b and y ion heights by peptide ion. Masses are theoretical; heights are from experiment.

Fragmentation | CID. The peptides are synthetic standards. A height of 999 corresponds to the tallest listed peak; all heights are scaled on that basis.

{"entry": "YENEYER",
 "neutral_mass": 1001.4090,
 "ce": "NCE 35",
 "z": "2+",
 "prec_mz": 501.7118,
 "ions": {"175.119": [24, "y1"],"293.113": [364, "b2"],"298.637": [1, "y4^2"],"304.162": [40, "y2"],"355.659": [11, "y5^2"],"407.156": [47, "b3"],"420.180": [7, "y6^2"],"467.225": [158, "y3"],"536.199": [62, "b4"],"596.267": [97, "y4"],"699.262": [12, "b5"],"710.310": [999, "y5"],"828.305": [22, "b6"],"839.353": [68, "y6"]}}

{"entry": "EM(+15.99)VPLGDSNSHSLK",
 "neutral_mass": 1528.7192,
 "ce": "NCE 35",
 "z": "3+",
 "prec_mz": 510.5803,
 "ions": {"147.113": [1, "y1"],"260.197": [10, "y2"],"277.085": [6, "b2"],"286.164": [1, "y5^2"],"343.185": [2, "y6^2"],"347.229": [3, "y3"],"376.154": [5, "b3"],"386.701": [18, "y7^2"],"444.215": [11, "y8^2"],"472.725": [55, "y9^2"],"473.206": [21, "b4"],"484.288": [7, "y4"],"529.267": [17, "y10^2"],"571.320": [4, "y5"],"577.794": [999, "y11^2"],"586.291": [3, "b5"],"592.256": [1, "b11^2"],"627.328": [101, "y12^2"],"643.312": [68, "b6"],"685.363": [2, "y6"],"692.314": [2, "b13^2"],"700.846": [2, "y13^2"],"758.339": [3, "b7"],"772.395": [2, "y7"],"845.371": [1, "b8"],"887.422": [1, "y8"],"944.443": [5, "y9"],"1057.527": [1, "y10"],"1154.580": [1, "y11"]}}

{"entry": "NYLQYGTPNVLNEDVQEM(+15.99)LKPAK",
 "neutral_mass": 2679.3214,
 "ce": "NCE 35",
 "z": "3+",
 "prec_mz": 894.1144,
 "ions": {"278.114": [35, "b2"],"278.694": [4, "y5^2"],"315.203": [5, "y3"],"391.198": [147, "b3"],"416.733": [7, "y7^2"],"443.298": [5, "y4"],"480.763": [3, "y8^2"],"519.256": [53, "b4"],"530.297": [7, "y9^2"],"556.382": [7, "y5"],"587.810": [2, "y10^2"],"652.332": [4, "y11^2"],"682.320": [127, "b5"],"703.417": [6, "y6"],"709.353": [14, "y12^2"],"739.341": [24, "b6"],"765.895": [41, "y13^2"],"815.429": [9, "y14^2"],"832.460": [12, "y7"],"840.389": [64, "b7"],"872.451": [28, "y15^2"],"920.977": [430, "y16^2"],"937.441": [4, "b8"],"960.518": [7, "y8"],"971.501": [169, "y17^2"],"1000.012": [947, "y18^2"],"1051.484": [3, "b9"],"1059.587": [4, "y9"],"1081.544": [999, "y19^2"],"1145.573": [506, "y20^2"],"1150.553": [8, "b10"],"1174.614": [6, "y10"],"1183.570": [1, "b20^2"],"1202.115": [385, "y21^2"],"1263.637": [5, "b11"],"1267.615": [6, "b22^2"],"1303.656": [2, "y11"],"1417.699": [2, "y12"],"1506.722": [3, "b13"],"1530.783": [2, "y13"],"1621.749": [2, "b14"],"1629.852": [1, "y14"],"1743.895": [1, "y15"],"1840.947": [1, "y16"],"1848.876": [1, "b16"]}}

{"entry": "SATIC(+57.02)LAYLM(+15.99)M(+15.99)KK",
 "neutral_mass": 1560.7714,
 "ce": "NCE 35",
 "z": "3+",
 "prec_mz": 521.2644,
 "ions": {"147.113": [1, "y1"],"159.076": [27, "b2"],"260.124": [16, "b3"],"275.208": [2, "y2"],"285.143": [3, "y4^2"],"341.685": [5, "y5^2"],"373.208": [5, "b4"],"422.243": [7, "y3"],"423.217": [15, "y6^2"],"458.735": [9, "y7^2"],"515.277": [84, "y8^2"],"533.239": [1, "b5"],"569.279": [10, "y4"],"595.293": [233, "y9^2"],"646.323": [1, "b6"],"651.835": [198, "y10^2"],"682.363": [13, "y5"],"702.358": [999, "y11^2"],"708.340": [15, "b12^2"],"717.360": [2, "b7"],"737.877": [29, "y12^2"],"845.426": [10, "y6"],"880.423": [1, "b8"],"916.463": [1, "y7"],"993.507": [1, "b9"],"1029.547": [1, "y8"],"1189.578": [1, "y9"]}}

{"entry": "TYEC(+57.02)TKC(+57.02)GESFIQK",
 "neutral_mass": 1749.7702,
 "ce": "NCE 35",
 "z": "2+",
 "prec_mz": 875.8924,
 "ions": {"265.118": [25, "b2"],"275.171": [110, "y2"],"388.255": [166, "y3"],"394.161": [257, "b3"],"472.186": [138, "b7^2"],"535.324": [129, "y4"],"554.192": [262, "b4"],"599.300": [197, "y10^2"],"608.734": [95, "b10^2"],"622.356": [607, "y5"],"655.239": [155, "b5"],"679.316": [651, "y11^2"],"743.837": [999, "y12^2"],"751.398": [113, "y6"],"783.334": [207, "b6"],"802.840": [219, "b13^2"],"808.420": [457, "y7"],"825.369": [96, "y13^2"],"943.365": [125, "b7"],"968.451": [979, "y8"],"1096.546": [497, "y9"],"1129.429": [370, "b9"],"1197.593": [431, "y10"],"1216.461": [78, "b10"],"1357.624": [179, "y11"],"1363.529": [318, "b11"],"1476.613": [511, "b12"],"1486.667": [98, "y12"],"1604.672": [142, "b13"]}}

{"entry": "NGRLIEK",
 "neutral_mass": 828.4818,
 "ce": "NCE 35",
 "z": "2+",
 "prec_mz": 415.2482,
 "ions": {"147.113": [211, "y1"],"172.072": [7, "b2"],"251.665": [1, "y4^2"],"276.155": [136, "y2"],"277.674": [3, "b5^2"],"328.173": [93, "b3"],"329.716": [15, "y5^2"],"342.195": [16, "b6^2"],"358.227": [82, "y6^2"],"389.239": [53, "y3"],"441.257": [67, "b4"],"502.324": [46, "y4"],"554.341": [520, "b5"],"658.425": [12, "y5"],"683.383": [999, "b6"],"715.446": [31, "y6"]}}

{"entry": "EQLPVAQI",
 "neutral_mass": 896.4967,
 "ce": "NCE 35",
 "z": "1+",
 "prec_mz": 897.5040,
 "ions": {"258.108": [1, "b2"],"260.160": [4, "y2"],"331.198": [26, "y3"],"371.193": [10, "b3"],"430.266": [3, "y4"],"468.245": [2, "b4"],"527.319": [999, "y5"],"567.314": [72, "b5"],"638.351": [275, "b6"],"640.403": [260, "y6"],"766.409": [500, "b7"],"768.461": [7, "y7"]}}

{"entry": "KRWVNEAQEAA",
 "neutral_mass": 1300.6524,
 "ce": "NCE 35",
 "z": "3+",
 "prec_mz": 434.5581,
 "ions": {"143.105": [1, "b2^2"],"161.092": [28, "y2"],"236.145": [1, "b3^2"],"285.203": [1, "b2"],"285.679": [1, "b4^2"],"290.135": [9, "y3"],"407.222": [11, "b6^2"],"418.193": [11, "y4"],"442.741": [6, "b7^2"],"471.283": [2, "b3"],"489.230": [3, "y5"],"506.770": [53, "b8^2"],"570.351": [11, "b4"],"571.291": [593, "b9^2"],"587.286": [5, "y10^2"],"606.810": [999, "b10^2"],"618.273": [1, "y6"],"684.394": [1, "b5"],"732.316": [1, "y7"],"813.437": [1, "b6"],"831.384": [1, "y8"],"884.474": [1, "b7"],"1012.532": [1, "b8"],"1141.575": [1, "b9"],"1173.565": [1, "y10"]}}

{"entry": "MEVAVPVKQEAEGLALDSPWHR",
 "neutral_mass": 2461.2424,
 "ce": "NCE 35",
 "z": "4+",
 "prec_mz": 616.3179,
 "ions": {"175.119": [1, "y1"],"199.108": [2, "y4^3"],"228.119": [2, "y5^3"],"249.632": [1, "y3^2"],"261.090": [72, "b2"],"266.461": [1, "y6^3"],"298.159": [3, "y4^2"],"304.156": [1, "y7^3"],"312.178": [3, "y2"],"341.675": [20, "y5^2"],"360.159": [34, "b3"],"399.188": [10, "y6^2"],"427.551": [1, "y11^3"],"431.196": [25, "b4"],"451.230": [2, "y12^3"],"455.730": [10, "y7^2"],"491.249": [12, "y8^2"],"491.773": [12, "b9^2"],"498.257": [6, "y3"],"530.264": [31, "b5"],"536.930": [11, "y14^3"],"556.294": [8, "b10^2"],"576.301": [12, "y10^2"],"579.629": [20, "y15^3"],"591.813": [4, "b11^2"],"595.310": [31, "y4"],"627.317": [4, "b6"],"640.823": [20, "y11^2"],"645.002": [399, "y17^3"],"656.334": [5, "b12^2"],"676.341": [16, "y12^2"],"678.025": [121, "y18^3"],"682.342": [15, "y5"],"684.845": [7, "b13^2"],"701.704": [319, "y19^3"],"726.385": [5, "b7"],"734.727": [999, "y20^3"],"740.863": [18, "y13^2"],"741.387": [18, "b14^2"],"763.384": [2, "b21^3"],"776.906": [9, "b15^2"],"777.741": [333, "y21^3"],"797.369": [21, "y6"],"804.892": [25, "y14^2"],"833.448": [1, "b16^2"],"854.480": [2, "b8"],"868.939": [7, "y15^2"],"910.453": [10, "y7"],"918.474": [3, "y16^2"],"934.477": [2, "b18^2"],"967.000": [44, "y17^2"],"981.490": [7, "y8"],"982.539": [4, "b9"],"1094.574": [1, "y9"],"1101.587": [1, "y20^2"],"1111.582": [1, "b10"],"1144.573": [1, "b21^2"],"1151.596": [1, "y10"],"1182.619": [1, "b11"],"1351.675": [1, "y12"],"1368.683": [1, "b13"]}}

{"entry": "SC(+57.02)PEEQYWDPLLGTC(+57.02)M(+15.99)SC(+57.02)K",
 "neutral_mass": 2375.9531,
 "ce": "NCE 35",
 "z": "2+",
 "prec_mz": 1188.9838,
 "ions": {"394.175": [10, "y3"],"474.165": [11, "b4"],"541.211": [17, "y4"],"543.243": [3, "y9^2"],"603.208": [37, "b5"],"649.283": [5, "y11^2"],"701.242": [66, "y5"],"731.266": [52, "b6"],"742.323": [1, "y12^2"],"802.289": [61, "y6"],"859.311": [619, "y7"],"887.883": [5, "y14^2"],"894.330": [116, "b7"],"952.405": [11, "y15^2"],"972.395": [264, "y8"],"1016.926": [10, "y16^2"],"1065.453": [999, "y17^2"],"1080.409": [184, "b8"],"1085.479": [25, "y9"],"1145.468": [31, "y18^2"],"1182.532": [7, "y10"],"1195.436": [40, "b9"],"1292.489": [7, "b10"],"1297.558": [433, "y11"],"1405.573": [122, "b11"],"1483.638": [278, "y12"],"1518.657": [286, "b12"],"1575.678": [33, "b13"],"1646.701": [159, "y13"],"1676.726": [32, "b14"],"1774.760": [48, "y14"],"1836.757": [7, "b15"],"1903.802": [21, "y15"],"1983.792": [8, "b16"]}}

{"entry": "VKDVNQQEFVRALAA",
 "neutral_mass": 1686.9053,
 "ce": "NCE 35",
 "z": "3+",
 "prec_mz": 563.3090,
 "ions": {"161.092": [14, "y2"],"228.171": [15, "b2"],"251.161": [1, "y5^2"],"274.176": [4, "y3"],"300.695": [3, "y6^2"],"343.198": [10, "b3"],"345.213": [6, "y4"],"374.229": [12, "y7^2"],"406.717": [23, "b7^2"],"438.751": [8, "y8^2"],"442.266": [19, "b4"],"471.238": [98, "b8^2"],"501.314": [112, "y5"],"544.772": [31, "b9^2"],"556.309": [4, "b5"],"566.809": [1, "y10^2"],"594.306": [26, "b10^2"],"600.383": [60, "y6"],"623.831": [14, "y11^2"],"672.357": [52, "b11^2"],"673.365": [17, "y12^2"],"684.367": [15, "b6"],"707.875": [113, "b12^2"],"730.878": [23, "y13^2"],"747.451": [84, "y7"],"764.418": [999, "b13^2"],"799.936": [719, "b14^2"],"812.426": [9, "b7"],"876.494": [22, "y8"],"941.469": [14, "b8"],"1004.552": [2, "y9"],"1088.537": [3, "b9"],"1132.611": [1, "y10"],"1187.605": [1, "b10"]}}

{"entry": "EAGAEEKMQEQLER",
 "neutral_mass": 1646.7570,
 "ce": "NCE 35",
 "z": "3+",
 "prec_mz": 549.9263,
 "ions": {"175.119": [34, "y1"],"201.087": [20, "b2"],"209.126": [8, "y3^2"],"258.108": [61, "b3"],"273.156": [46, "y4^2"],"304.162": [157, "y2"],"329.146": [30, "b4"],"337.677": [49, "y5^2"],"358.167": [2, "b7^2"],"401.706": [114, "y6^2"],"417.246": [195, "y3"],"423.687": [52, "b8^2"],"458.188": [21, "b5"],"467.227": [55, "y7^2"],"487.716": [18, "b9^2"],"531.274": [302, "y8^2"],"545.304": [69, "y4"],"552.237": [2, "b10^2"],"587.231": [123, "b6"],"595.795": [898, "y9^2"],"616.267": [6, "b11^2"],"660.317": [999, "y10^2"],"674.347": [286, "y5"],"695.835": [45, "y11^2"],"715.326": [10, "b7"],"724.346": [242, "y12^2"],"737.330": [6, "b13^2"],"759.865": [11, "y13^2"],"802.405": [57, "y6"],"846.366": [5, "b8"],"933.446": [5, "y7"]}}